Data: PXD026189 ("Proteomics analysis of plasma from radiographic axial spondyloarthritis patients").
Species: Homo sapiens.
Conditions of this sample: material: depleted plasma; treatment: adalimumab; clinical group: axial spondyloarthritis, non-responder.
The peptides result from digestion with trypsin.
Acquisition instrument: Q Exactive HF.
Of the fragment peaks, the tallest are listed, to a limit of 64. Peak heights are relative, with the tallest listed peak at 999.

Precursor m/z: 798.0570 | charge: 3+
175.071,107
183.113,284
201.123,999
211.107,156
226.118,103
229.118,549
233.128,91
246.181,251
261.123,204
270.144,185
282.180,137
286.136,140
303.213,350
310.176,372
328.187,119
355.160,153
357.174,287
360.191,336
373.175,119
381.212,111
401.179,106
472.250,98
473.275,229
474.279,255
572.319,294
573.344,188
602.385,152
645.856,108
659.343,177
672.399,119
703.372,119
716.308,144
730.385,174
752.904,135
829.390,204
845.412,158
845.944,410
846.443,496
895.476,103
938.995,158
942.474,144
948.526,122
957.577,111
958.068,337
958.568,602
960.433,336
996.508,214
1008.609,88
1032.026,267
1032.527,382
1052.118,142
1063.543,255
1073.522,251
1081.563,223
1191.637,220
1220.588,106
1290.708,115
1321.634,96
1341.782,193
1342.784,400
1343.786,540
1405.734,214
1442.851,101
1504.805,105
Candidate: DKDQ(+0.98)EVLLQTFLDDASPGDKR at M+1 (50%); or DKDQ(+0.98)EVLLQ(+0.98)TFLDDASPGDKR (35%)
Either deamidation, or the instrument picked a heavier isotope.
Protein: Apolipoprotein B-100 (APOB, P04114)
Organism: Homo sapiens
Explained peaks for the first candidate: 303.21 = y2; 572.32 = y5; 659.34 = y6; 730.39 = y7; 845.41 = y8; 960.43 = y9; 1073.52 = y10; 1220.59 = y11; 1321.63 = y12; 716.31 = b6; 829.39 = b7; 942.47 = b8; 226.12 = b2-H2O